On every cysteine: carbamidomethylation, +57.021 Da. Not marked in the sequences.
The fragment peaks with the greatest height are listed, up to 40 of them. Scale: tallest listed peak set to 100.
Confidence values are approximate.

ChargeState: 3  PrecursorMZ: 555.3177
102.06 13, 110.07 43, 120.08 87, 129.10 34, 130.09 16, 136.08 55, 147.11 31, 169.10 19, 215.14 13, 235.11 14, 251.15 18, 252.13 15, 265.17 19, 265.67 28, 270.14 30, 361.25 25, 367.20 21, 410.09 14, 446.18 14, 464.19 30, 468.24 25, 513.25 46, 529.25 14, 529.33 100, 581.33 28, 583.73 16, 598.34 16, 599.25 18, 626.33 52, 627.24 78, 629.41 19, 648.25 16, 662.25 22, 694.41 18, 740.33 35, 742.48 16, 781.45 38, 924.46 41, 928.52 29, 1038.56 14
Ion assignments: y1 +K at 147.11; y3 +TL at 361.25; y5 +PA at 529.33; y5++ at 265.17; b4 at 513.25; b5 +L at 626.33; y1-H2O at 129.10; y1-NH3 at 130.09; a2 at 235.11; a5 at 598.34; internal-PAT-H2O at 252.13; internal-PAT at 270.14; E immonium at 102.06; H immonium at 110.07; F immonium at 120.08
Leading candidate: DFLHLPAEIVPATLK, probability 0.90
Precursor error: -1.9 ppm | Explained intensity: 46% | Bond coverage: 5 of 14 | Protein match: Plectin/eS10 N-terminal domain-containing protein (DPMN_001113, A0A9D4MJB4) | Position in protein: 78-92 | Neutral mass: 1662.931 Da | Order not shown by the fragments: D1-H4, P6-V10, P11-A12, T13-L14

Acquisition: Organism(s): Dreissena rostriformis bugensis. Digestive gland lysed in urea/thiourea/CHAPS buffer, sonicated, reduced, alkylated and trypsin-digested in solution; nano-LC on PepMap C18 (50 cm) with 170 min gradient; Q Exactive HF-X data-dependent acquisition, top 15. Protein cleavage by trypsin. The instrument in this experiment was Q Exactive HF-X.